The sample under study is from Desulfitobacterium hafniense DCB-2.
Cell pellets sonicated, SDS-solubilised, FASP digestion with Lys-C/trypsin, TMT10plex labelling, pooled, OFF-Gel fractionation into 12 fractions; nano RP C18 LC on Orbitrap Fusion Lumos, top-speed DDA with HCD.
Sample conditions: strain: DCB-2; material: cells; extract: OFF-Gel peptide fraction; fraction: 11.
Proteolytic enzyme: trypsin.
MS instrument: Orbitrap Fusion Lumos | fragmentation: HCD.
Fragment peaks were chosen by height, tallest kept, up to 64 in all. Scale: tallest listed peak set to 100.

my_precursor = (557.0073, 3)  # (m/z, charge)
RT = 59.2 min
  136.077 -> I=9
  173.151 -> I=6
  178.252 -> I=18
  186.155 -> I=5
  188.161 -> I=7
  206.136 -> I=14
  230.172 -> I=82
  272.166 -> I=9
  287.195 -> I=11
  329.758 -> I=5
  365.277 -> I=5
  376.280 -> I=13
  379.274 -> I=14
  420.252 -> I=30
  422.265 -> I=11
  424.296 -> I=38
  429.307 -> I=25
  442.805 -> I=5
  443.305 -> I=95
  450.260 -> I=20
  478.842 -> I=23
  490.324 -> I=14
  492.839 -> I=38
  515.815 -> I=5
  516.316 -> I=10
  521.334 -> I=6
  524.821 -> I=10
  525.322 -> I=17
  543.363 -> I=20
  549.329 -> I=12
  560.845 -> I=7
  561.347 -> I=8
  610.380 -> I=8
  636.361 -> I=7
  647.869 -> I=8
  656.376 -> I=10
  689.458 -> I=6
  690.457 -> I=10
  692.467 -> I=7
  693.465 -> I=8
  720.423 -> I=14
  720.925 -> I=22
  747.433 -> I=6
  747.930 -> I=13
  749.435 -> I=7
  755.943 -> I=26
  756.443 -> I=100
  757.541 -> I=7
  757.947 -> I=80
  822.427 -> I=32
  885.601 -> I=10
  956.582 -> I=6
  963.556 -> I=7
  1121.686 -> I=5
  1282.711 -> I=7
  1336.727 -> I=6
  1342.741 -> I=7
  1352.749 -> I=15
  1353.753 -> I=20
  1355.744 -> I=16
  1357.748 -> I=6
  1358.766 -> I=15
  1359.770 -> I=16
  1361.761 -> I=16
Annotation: 230.172: whole tag, 424.296: y3^2, 822.427: b6, 450.260: b2, 490.324: y2, 376.280: y1, 549.329: b3, 287.195: b1, 422.265: a2, 136.077: immonium Y, 561.347: y6^2 13C, 610.380: y7^2, 636.361: b4, 560.845: y6^2, 521.334: a3
Call: [+229.1629]-GYVSADK[+229.1629]NK[+229.1629] (very high)
PTMs: a TMT 6/10/11-plex tag on the N-terminus, a TMT 6/10/11-plex tag on K7 and a TMT 6/10/11-plex tag on K9 | Chemical formula: C66[13C]12H128N15[15N]3O21 | Calculated monoisotopic mass: 1667.9815 Da | Explained intensity: 25% | Backbone bonds with an ion: 7 of 8 | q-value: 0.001 | Protein: DNA-directed RNA polymerase subunit alpha (rpoA, B8G1Z4) | Residues: 147-155